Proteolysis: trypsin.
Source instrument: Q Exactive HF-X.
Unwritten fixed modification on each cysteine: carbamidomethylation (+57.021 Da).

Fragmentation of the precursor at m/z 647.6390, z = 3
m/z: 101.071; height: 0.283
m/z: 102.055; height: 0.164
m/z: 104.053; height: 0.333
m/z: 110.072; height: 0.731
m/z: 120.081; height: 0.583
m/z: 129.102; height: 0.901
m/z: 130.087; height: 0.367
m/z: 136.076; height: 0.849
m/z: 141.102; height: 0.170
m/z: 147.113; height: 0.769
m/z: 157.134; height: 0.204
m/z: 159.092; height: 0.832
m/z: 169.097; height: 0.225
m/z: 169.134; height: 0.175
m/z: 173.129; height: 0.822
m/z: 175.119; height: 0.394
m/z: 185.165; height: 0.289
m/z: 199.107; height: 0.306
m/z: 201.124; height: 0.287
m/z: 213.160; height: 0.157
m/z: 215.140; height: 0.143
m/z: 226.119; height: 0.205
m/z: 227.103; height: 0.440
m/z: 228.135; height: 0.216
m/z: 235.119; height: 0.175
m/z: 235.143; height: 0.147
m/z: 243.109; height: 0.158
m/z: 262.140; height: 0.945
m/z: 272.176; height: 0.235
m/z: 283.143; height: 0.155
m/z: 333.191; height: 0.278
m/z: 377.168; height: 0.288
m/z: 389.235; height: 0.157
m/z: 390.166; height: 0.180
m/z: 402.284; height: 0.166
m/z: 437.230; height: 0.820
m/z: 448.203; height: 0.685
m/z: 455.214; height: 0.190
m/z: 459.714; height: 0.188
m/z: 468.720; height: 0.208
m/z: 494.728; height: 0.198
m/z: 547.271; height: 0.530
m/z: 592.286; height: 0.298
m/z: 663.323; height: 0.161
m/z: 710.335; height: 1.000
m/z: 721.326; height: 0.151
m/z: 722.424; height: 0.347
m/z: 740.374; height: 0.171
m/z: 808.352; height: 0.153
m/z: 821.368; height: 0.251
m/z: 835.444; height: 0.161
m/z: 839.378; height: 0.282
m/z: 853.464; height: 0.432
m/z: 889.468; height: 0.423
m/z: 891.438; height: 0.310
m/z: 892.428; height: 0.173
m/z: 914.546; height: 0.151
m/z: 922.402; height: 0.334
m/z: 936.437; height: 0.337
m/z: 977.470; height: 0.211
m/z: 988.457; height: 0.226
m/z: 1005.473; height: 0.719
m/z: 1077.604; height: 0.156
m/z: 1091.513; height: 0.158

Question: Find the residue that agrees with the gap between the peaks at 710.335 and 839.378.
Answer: The gap amounts to 129.043; the matching residue is glutamate (E) at residue mass 129.043.

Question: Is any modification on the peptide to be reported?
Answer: No, none.

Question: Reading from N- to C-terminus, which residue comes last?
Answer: Lysine, K.

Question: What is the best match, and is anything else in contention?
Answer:
  WIHPEIDNPEYVADDK: high, 99%

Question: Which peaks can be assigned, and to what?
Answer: 102.055 -> imm. E; 110.072 -> imm. H; 129.102 -> y1-H2O; 130.087 -> y1-NH3; 136.076 -> imm. Y; 147.113 -> y1; 159.092 -> imm. W; 199.107 -> internal PE-CO; 227.103 -> internal PE; 235.119 -> internal HP; 262.140 -> y2; 272.176 -> a2; 377.168 -> y3; 390.166 -> internal PEY; 437.230 -> b3; 448.203 -> y4; 455.214 -> internal PEID; 459.714 -> y8-H2O(2+); 468.720 -> y8(2+); 494.728 -> b8-NH3(2+); 547.271 -> y5; 663.323 -> b5; 710.335 -> y6; 821.368 -> y14(2+); 839.378 -> y7; 891.438 -> b7; 936.437 -> y8; 988.457 -> b8-NH3; 1005.473 -> b8

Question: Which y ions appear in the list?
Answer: y1, y2, y3, y4, y5, y6, y7, y8 and y14.

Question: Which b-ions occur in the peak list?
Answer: b3, b5, b7 and b8.

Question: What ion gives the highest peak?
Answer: m/z 710.335: y6, the last 6 residues (YVADDK), charge 1+.

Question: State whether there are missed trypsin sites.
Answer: None present.